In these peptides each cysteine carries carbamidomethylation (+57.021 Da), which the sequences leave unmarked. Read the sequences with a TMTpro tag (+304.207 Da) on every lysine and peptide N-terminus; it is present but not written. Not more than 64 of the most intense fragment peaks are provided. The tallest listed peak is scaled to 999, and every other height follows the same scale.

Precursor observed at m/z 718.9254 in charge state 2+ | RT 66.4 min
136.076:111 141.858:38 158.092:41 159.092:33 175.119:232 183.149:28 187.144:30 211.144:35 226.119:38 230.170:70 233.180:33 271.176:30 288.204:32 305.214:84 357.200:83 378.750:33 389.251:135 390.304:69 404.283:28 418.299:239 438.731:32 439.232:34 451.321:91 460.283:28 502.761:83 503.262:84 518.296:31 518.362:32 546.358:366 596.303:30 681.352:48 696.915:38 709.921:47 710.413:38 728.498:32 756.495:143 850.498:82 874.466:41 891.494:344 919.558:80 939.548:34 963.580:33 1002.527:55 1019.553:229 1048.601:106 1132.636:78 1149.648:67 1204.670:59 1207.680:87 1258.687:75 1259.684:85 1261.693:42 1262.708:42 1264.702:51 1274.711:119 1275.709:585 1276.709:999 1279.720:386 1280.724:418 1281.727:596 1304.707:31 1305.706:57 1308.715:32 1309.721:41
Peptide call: LQPLYETLR, 99%
PTMs: only the fixed ones
Theoretical neutral mass: 1435.8360 Da
Intensity explained: 35%
Bonds covered: 7 of 8
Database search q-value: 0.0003
From protein: Dystonin (Dst, Q91ZU6)
Protein's organism: Mus musculus
Precursor neutral mass: 1435.836 Da
Order not fixed by the main ion series: P3-L4
What each peak is: 136.076 Imm-Y, 158.092 y1-17, 175.119 y1, 271.176 y2-17, 288.204 y2, 305.214 cleaved tag, 389.251 y3, 390.304 a1, 418.299 b1, 518.296 y4, 518.362 a2, 546.358 b2, 681.352 y5, 709.921 p-18^2+, 710.413 p-17^2+, 728.498 a4, 756.495 b4, 874.466 y7-17, 891.494 y7, 919.558 b5, 1002.527 y8-17, 1019.553 y8, 1048.601 b6, 1149.648 b7

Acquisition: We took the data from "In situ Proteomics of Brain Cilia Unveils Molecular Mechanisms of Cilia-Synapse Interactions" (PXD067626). Organism(s): Mus musculus. Sample details: extract: streptavidin-enriched biotinylated proteins; fraction: fraction 7. Protease: trypsin. Fragmented using HCD.